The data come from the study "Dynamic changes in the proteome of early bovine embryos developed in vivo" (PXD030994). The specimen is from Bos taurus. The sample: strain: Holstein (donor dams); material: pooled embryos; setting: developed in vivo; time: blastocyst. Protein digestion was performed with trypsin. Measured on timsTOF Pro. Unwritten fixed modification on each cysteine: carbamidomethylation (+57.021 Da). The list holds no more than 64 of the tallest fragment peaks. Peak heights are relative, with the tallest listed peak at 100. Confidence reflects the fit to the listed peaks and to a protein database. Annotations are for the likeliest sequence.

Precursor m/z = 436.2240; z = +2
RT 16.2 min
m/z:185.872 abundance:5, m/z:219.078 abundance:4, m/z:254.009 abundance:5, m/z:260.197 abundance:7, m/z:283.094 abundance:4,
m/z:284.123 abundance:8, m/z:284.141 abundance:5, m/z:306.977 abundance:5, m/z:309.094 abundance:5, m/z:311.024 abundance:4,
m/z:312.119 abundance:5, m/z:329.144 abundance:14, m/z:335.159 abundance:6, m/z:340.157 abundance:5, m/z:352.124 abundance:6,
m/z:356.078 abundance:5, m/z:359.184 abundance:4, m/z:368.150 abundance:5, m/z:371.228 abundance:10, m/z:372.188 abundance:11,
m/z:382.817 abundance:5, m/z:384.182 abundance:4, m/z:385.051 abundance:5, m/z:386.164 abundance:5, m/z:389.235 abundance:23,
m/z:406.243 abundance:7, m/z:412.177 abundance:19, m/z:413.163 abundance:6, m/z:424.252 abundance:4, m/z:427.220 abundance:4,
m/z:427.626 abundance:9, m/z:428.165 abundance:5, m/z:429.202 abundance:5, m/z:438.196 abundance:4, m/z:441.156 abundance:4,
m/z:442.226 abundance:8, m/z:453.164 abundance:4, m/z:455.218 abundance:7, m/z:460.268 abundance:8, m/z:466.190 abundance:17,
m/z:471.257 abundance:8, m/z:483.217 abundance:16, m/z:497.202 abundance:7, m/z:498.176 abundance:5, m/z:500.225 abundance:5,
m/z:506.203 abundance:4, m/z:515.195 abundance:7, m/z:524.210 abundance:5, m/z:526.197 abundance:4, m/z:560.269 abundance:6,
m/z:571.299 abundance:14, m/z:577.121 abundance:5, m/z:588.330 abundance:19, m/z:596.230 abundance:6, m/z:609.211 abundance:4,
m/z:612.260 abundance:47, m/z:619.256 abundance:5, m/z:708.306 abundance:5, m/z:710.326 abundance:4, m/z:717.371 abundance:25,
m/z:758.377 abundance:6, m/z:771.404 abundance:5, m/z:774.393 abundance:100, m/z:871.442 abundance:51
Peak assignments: 260.20 [y2 +LK]; 389.24 [y3 +E]; 460.27 [y4 +A]; 588.33 [y5 +Q]; 717.37 [y6 +E]; 359.18 [y6++]; 774.39 [y7 +G]; 284.12 [b3 +PGE]; 412.18 [b4 +Q]; 483.22 [b5 +A]; 612.26 [b6 +E]; 371.23 [y3-H2O]; 571.30 [y5-NH3]; 466.19 [b5-NH3]; 708.31 [b7-NH3]; 384.18 [a4]; 455.22 [a5]; 427.22 [p-H2O++]; 871.44 [p]; 329.14 [internal EQA]; 386.16 [internal GEQA]; 442.23 [internal QAEL]
Candidates, best first: {"PGEQAELK": "firm"}
Mods: none | Calculated monoisotopic mass: 870.4447 Da | Explained intensity: 65% | Bond coverage: 6 of 7 | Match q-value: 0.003 | Protein: Hypoxia up-regulated protein 1 (HYOU1, A0A3Q1MJM1) | Position in protein: 663-670 | Organism: Bos taurus | Residues whose order the peaks leave open: L7-K8